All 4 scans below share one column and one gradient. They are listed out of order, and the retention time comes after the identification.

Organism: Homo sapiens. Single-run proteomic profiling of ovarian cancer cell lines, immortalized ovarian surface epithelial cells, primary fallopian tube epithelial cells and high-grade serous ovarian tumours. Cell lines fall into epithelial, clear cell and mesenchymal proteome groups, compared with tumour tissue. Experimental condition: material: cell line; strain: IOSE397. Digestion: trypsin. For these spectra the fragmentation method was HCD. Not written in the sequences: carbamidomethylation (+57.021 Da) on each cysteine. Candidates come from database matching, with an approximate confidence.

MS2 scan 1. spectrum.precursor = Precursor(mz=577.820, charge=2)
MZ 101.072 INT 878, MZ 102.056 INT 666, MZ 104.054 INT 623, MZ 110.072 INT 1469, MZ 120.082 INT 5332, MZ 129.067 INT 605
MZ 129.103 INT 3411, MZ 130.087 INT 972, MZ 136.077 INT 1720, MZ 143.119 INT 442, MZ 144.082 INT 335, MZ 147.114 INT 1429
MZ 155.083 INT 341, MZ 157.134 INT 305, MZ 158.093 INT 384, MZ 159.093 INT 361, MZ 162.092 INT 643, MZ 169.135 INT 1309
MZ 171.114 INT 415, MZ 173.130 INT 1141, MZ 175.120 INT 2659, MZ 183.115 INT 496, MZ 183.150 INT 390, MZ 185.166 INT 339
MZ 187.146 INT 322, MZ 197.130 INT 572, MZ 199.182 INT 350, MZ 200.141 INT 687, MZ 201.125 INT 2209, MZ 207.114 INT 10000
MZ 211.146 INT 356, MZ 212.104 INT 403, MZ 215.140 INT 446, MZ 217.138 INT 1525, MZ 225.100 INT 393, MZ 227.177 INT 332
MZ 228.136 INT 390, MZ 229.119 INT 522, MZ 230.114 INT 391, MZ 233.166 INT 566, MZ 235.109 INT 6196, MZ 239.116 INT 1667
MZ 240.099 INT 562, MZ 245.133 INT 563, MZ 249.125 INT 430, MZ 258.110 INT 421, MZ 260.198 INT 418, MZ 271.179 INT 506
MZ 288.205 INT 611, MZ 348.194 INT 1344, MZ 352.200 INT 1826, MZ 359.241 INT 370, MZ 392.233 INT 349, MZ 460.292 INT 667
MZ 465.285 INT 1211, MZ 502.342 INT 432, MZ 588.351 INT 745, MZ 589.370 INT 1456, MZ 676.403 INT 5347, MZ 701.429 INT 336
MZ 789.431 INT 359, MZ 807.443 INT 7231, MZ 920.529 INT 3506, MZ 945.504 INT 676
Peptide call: SFIMSSTLIR (confidence 99%)
Peak labels:
* 175.120 = y1
* 288.205 = y2
* 502.342 = y4
* 589.370 = y5
* 676.403 = y6
* 807.443 = y7
* 920.529 = y8
* 235.109 = b2
* 348.194 = b3
* 158.093 = y1-NH3
* 271.179 = y2-NH3
* 789.431 = y7-H2O
* 207.114 = a2
* 187.146 = internal TL-CO
* 197.130 = internal TL-H2O
* 199.182 = internal LI-CO
* 215.140 = internal TL
* 217.138 = internal IM-CO
* 227.177 = internal LI
* 245.133 = internal IM
* 104.054 = imm. M
* 120.082 = imm. F
Elution time: 150.2 minutes

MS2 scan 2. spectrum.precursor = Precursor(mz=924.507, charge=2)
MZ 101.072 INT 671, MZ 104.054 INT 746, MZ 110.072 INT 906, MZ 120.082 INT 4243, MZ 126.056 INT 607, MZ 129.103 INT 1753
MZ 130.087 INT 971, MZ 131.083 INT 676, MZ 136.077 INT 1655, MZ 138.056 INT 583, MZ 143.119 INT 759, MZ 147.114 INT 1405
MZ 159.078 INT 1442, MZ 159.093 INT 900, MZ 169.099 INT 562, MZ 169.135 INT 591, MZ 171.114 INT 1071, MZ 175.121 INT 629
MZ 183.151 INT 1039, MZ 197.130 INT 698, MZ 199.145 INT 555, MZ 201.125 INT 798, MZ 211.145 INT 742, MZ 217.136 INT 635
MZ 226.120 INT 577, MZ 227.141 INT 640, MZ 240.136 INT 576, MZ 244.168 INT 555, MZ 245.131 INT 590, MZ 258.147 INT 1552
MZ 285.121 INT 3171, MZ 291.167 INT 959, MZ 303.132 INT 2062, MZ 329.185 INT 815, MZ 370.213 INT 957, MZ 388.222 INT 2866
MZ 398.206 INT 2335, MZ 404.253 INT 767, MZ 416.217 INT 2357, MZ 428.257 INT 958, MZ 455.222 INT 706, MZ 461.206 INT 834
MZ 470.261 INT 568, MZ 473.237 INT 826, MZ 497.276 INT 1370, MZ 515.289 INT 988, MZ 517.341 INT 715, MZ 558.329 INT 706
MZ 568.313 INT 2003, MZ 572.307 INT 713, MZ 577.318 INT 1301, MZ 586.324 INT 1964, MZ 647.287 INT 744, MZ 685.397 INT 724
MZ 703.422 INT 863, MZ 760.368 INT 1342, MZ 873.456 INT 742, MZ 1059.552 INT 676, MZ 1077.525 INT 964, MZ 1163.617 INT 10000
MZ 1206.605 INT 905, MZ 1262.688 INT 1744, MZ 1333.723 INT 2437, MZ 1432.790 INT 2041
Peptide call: SASGIVAVPFSEWLLGSK (confidence 99%)
Peak labels:
* 147.114 = y1
* 291.167 = y3
* 404.253 = y4
* 517.341 = y5
* 703.422 = y6
* 1163.617 = y10
* 1262.688 = y11
* 1333.723 = y12
* 1432.790 = y13
* 159.078 = b2
* 303.132 = b4
* 416.217 = b5
* 515.289 = b6
* 586.324 = b7
* 685.397 = b8
* 129.103 = y1-H2O
* 130.087 = y1-NH3
* 285.121 = b4-H2O
* 398.206 = b5-H2O
* 497.276 = b6-H2O
* 568.313 = b7-H2O
* 131.083 = a2
* 388.222 = a5
* 558.329 = a7
* 143.119 = internal GI-CO
* 169.135 = internal VP-CO
* 171.114 = internal GI
* 197.130 = internal VP
* 217.136 = internal PF-CO
* 240.136 = internal SGI-H2O
* 245.131 = internal PF
* 258.147 = internal SGI
* 329.185 = internal ASGI
* 461.206 = internal PFSE
* 647.287 = internal PFSEW
* 760.368 = internal PFSEWL
* 120.082 = imm. F
* 159.093 = imm. W
Elution time: 242.9 minutes

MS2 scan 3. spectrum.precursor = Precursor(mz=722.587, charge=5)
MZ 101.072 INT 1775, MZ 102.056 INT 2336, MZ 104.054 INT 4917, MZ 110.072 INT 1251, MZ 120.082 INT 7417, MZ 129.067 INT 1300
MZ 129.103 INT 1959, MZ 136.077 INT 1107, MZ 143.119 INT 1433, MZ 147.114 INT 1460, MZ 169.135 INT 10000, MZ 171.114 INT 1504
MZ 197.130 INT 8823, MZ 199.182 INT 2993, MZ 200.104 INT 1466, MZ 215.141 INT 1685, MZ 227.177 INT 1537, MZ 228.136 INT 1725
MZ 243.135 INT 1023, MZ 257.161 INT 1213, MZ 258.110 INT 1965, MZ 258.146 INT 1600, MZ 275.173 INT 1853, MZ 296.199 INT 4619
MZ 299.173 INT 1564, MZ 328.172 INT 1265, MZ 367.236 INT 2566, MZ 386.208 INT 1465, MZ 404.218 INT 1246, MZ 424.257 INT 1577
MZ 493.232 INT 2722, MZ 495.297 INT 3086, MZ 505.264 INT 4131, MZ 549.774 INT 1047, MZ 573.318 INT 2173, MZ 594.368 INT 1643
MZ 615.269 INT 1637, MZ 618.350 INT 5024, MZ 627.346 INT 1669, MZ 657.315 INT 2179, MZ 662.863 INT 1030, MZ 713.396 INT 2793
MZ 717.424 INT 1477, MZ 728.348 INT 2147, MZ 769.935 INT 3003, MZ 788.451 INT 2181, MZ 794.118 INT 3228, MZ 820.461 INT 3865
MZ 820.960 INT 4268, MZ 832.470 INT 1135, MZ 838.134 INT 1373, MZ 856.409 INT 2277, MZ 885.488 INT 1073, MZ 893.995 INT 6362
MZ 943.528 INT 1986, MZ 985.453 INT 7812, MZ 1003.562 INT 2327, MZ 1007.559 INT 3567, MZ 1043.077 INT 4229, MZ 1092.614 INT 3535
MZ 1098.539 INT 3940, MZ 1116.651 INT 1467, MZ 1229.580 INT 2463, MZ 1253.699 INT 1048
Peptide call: ILDDEAAQELMPVVAGAVFTLTAHLSQAVLTEQK (confidence 99%)
Peak labels:
* 147.114 = y1
* 275.173 = y2
* 404.218 = y3
* 505.264 = y4
* 618.350 = y5
* 717.424 = y6
* 788.451 = y7
* 1253.699 = y11
* 627.346 = y11²⁺
* 662.863 = y12²⁺
* 713.396 = y13²⁺
* 769.935 = y14²⁺
* 820.461 = y15²⁺
* 893.995 = y16²⁺
* 943.528 = y17²⁺
* 1007.559 = y19²⁺
* 1043.077 = y20²⁺
* 1092.614 = y21²⁺
* 794.118 = y23³⁺
* 227.177 = b2
* 657.315 = b6
* 728.348 = b7
* 856.409 = b8
* 985.453 = b9
* 1098.539 = b10
* 1229.580 = b11
* 129.103 = y1-H2O
* 257.161 = y2-H2O
* 258.146 = y2-NH3
* 386.208 = y3-H2O
* 885.488 = y16-NH3²⁺
* 199.182 = a2
* 129.067 = internal AG
* 143.119 = internal VA-CO
* 169.135 = internal PV-CO
* 171.114 = internal VA
* 197.130 = internal PV
* 200.104 = internal AQ
* 215.141 = internal TL
* 228.136 = internal VAG
* 243.135 = internal EL
* 258.110 = internal QE
* 296.199 = internal PVV
* 299.173 = internal QAV
* 328.172 = internal MPV
* 367.236 = internal PVVA
* 424.257 = internal PVVAG
* 495.297 = internal PVVAGA
* 101.072 = imm. Q
* 102.056 = imm. E
* 104.054 = imm. M
* 110.072 = imm. H
* 120.082 = imm. F
* 820.960 = y15²⁺ 13C
Elution time: 258.1 minutes

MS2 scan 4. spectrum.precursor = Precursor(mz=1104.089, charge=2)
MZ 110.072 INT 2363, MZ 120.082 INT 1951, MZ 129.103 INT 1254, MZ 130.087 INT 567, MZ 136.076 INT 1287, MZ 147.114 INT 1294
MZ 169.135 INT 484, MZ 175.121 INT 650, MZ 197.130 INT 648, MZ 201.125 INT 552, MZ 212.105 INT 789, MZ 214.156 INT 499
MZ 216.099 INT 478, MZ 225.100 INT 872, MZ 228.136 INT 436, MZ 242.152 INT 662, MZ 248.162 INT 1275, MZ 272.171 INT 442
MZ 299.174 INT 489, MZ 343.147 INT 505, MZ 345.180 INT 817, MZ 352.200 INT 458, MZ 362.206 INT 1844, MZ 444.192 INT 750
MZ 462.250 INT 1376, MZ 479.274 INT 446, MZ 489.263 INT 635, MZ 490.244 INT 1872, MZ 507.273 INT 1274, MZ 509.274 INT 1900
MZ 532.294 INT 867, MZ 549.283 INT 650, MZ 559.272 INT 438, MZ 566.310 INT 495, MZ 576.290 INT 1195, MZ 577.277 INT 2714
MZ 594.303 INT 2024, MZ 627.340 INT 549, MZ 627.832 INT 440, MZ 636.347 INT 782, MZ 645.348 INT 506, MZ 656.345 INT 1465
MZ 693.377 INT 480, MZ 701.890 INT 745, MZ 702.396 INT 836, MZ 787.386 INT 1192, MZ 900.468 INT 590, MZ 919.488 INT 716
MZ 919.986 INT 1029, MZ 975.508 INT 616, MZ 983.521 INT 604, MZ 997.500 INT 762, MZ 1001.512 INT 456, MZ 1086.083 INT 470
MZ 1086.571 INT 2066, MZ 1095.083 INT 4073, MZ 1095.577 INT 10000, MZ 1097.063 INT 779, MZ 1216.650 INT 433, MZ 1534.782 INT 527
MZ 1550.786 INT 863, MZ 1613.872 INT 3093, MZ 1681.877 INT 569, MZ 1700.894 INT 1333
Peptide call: QLGAHSPSTLLTTLMFFNTK (confidence 99%)
Peak labels:
* 147.114 = y1
* 248.162 = y2
* 362.206 = y3
* 509.274 = y4
* 656.345 = y5
* 787.386 = y6
* 900.468 = y7
* 1001.512 = y8
* 1613.872 = y14
* 1700.894 = y15
* 919.488 = y16²⁺
* 983.521 = y18²⁺
* 242.152 = b2
* 299.174 = b3
* 507.273 = b5
* 594.303 = b6
* 129.103 = y1-H2O
* 130.087 = y1-NH3
* 345.180 = y3-NH3
* 352.200 = b4-H2O
* 489.263 = b5-H2O
* 490.244 = b5-NH3
* 576.290 = b6-H2O
* 577.277 = b6-NH3
* 975.508 = b10-NH3
* 645.348 = b13-H2O²⁺
* 701.890 = b14-H2O²⁺
* 1681.877 = b16-NH3
* 214.156 = a2
* 479.274 = a5
* 566.310 = a6
* 1095.083 = prec-H2O²⁺
* 1095.577 = prec-NH3²⁺
* 216.099 = internal NT
* 225.100 = internal HS
* 110.072 = imm. H
* 120.082 = imm. F
* 702.396 = b14-H2O²⁺ 13C
* 919.986 = y16²⁺ 13C
Elution time: 234.8 minutes